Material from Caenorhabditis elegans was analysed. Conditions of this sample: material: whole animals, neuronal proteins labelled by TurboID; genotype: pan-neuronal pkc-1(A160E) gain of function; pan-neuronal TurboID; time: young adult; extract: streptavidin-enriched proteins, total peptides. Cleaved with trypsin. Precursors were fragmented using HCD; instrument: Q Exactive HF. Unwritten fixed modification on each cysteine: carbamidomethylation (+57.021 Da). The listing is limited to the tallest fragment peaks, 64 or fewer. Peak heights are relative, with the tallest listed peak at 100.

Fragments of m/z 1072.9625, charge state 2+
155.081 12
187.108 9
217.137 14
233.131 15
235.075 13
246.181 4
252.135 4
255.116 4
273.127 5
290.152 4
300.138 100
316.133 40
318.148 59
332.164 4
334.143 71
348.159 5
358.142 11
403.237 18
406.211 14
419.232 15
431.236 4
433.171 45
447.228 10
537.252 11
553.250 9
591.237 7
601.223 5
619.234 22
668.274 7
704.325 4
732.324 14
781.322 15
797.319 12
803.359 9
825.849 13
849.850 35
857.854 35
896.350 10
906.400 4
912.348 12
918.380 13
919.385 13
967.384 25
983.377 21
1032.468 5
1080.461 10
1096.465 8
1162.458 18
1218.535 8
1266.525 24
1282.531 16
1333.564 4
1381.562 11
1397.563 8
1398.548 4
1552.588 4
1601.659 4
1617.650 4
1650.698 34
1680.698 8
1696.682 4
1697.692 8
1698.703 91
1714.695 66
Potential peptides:
  VSMIPGYDGEIADEDM(ox)CVK	90%
  VSM(ox)IPGYDGEIADEDMCVK	5%
Modifications: oxidation on M16
Molecular formula: C89H141N21O34S3
Monoisotopic mass: 2143.9112 Da
Precursor error: -0.3 ppm
Explained intensity: 51%
Bonds covered: 14 of 18
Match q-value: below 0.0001
Organism: Caenorhabditis elegans
Neutral mass: 2143.910 Da
Order not shown by the fragments: V1-S2, G6-Y7, G9-E10, V18-K19
Peak annotations, assuming the first:
b2: 187.11
y2: 246.18
a3: 290.15
b3-H2O: 300.14
b3: 318.15
internal SMI: 332.16
a4: 403.24
y3: 406.21
b4: 431.24
internal PGYD: 433.17
y4: 553.25
internal PGYDGE: 619.23
y5: 668.27
y6: 797.32
y15-CH4SO++: 825.85
y15++: 857.85
y7: 912.35
y8-CH4SO: 919.39
y8: 983.38
y9-CH4SO: 1032.47
y9: 1096.47
y11-CH4SO: 1218.54
y11: 1282.53
y12-CH4SO: 1333.56
y12: 1397.56
y14: 1617.65
y15-CH4SO: 1650.70
y15-H2O: 1696.68
y15-NH3: 1697.69
y15: 1714.70